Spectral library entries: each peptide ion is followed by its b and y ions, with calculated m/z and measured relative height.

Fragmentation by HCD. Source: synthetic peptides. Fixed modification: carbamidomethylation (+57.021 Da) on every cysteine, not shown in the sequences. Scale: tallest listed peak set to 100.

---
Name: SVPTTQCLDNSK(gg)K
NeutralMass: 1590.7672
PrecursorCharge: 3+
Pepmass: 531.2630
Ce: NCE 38
mass_to_charge: [147.113,187.108,389.251,476.283,590.326,703.341,705.353,818.437,978.467,1106.526,1207.574,1308.621]
RelativeIntensity: [56.98,54.98,38.99,46.00,89.01,18.99,100.00,50.00,56.98,8.00,27.00,17.00]
ann: ["y1","b2","y2","y3","y4","y11 2+","y5","y6","y7","y8","y9","y10"]

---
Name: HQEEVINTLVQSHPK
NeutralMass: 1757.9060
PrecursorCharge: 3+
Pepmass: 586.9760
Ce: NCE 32
mass_to_charge: [147.113,198.087,244.166,266.125,312.143,348.195,368.685,381.224,395.167,404.737,425.706,455.261,468.257,476.230,512.283,524.210,596.315,623.278,695.383,736.362,808.468,850.405,909.515,951.453,1023.558,1064.537,1136.642,1163.605]
RelativeIntensity: [5.00,8.00,29.00,16.00,3.00,6.00,6.00,11.00,4.00,4.00,3.00,1.00,18.01,25.00,3.00,26.00,37.01,96.00,100.00,52.00,28.00,26.00,21.00,23.00,21.00,5.00,3.00,2.00]
ann: ["y1","b3 2+","y2","b2","b5 2+","y6 2+","b6 2+","y3","b3","y7 2+","b7 2+","y8 2+","y4","b8 2+","y9 2+","b4","y5","b5","y6","b6","y7","b7","y8","b8","y9","b9","y10","b10"]

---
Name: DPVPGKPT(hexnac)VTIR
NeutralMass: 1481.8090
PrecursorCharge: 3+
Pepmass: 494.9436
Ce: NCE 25
mass_to_charge: [175.119,213.087,312.155,409.208,509.301,537.811,586.338,635.872,889.499]
RelativeIntensity: [1.00,24.00,31.01,1.00,1.00,2.00,100.00,12.00,7.00]
ann: ["y1","b2","b3","b4","y7 2+","y8 2+","y9 2+","y10 2+","y6"]

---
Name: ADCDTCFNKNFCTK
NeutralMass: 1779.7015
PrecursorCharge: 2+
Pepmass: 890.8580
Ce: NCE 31
mass_to_charge: [147.113,187.071,248.160,347.102,408.191,462.129,555.260,563.177,609.773,613.732,660.297,669.302,687.266,717.811,723.207,797.397,797.826,855.339,870.276,911.440,984.319,1058.509,1112.414,1218.539,1226.457,1319.587,1373.525,1434.614,1533.556,1634.603]
RelativeIntensity: [23.00,13.00,52.00,25.00,58.98,18.01,40.99,23.00,10.00,5.00,60.01,54.98,6.00,17.00,13.00,37.99,100.00,29.00,8.00,52.98,9.00,50.98,6.00,45.00,14.00,29.00,14.00,18.01,9.00,7.00]
ann: ["y1","b2","y2","b3","y3","b4","y4","b5","y9 2+","b10 2+","y10 2+","y5","b11 2+","y11 2+","b6","y6","y12 2+","y13 2+","b7","y7","b8","y8","b9","y9","b10","y10","b11","y11","b12","b13"]

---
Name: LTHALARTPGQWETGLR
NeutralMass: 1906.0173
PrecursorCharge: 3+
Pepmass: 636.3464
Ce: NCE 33
mass_to_charge: [175.119,215.139,304.182,352.198,423.235,446.272,575.315,650.841,686.360,742.902,761.394,778.421,846.950,889.453,897.474,946.474,1043.527,1144.575]
RelativeIntensity: [8.00,3.00,1.00,11.00,6.00,9.00,5.00,3.00,20.00,60.99,7.00,100.00,26.00,1.00,4.00,1.00,8.00,3.00]
ann: ["y1","b2","b6 2+","b3","b4","y4","y5","y11 2+","y12 2+","y13 2+","y6","y14 2+","y15 2+","y7","y16 2+","y8","y9","y10"]

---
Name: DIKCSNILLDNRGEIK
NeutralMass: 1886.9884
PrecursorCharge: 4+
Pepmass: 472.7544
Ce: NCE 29
mass_to_charge: [147.113,229.118,260.197,358.706,416.220,472.762,517.244,529.304,553.966,585.846,604.276,642.867,716.405,718.319,766.398,831.432,944.516]
RelativeIntensity: [16.00,9.00,24.00,30.00,16.00,100.00,3.00,72.02,15.00,11.00,5.00,3.00,5.00,27.00,1.00,16.00,8.00]
ann: ["y1","b2","y2","y6 2+","y7 2+","y8 2+","b4","y9 2+","y14 3+","y10 2+","b5","y11 2+","y6","b6","y13 2+","y7","y8"]

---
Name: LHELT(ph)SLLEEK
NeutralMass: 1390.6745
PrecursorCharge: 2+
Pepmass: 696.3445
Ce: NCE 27
mass_to_charge: [147.113,251.150,276.155,380.193,405.198,493.277,518.282,639.802,674.291,718.398,899.412,987.491,1012.496,1116.534,1141.539,1245.576]
RelativeIntensity: [30.00,100.00,35.01,45.00,20.00,16.00,14.00,81.01,16.00,37.99,18.01,20.00,22.00,14.00,30.00,11.00]
ann: ["y1","b2","y2","b3","y3","b4","y4","y10 2+","b5","y6","y7","b8","y8","b9","y9","b10"]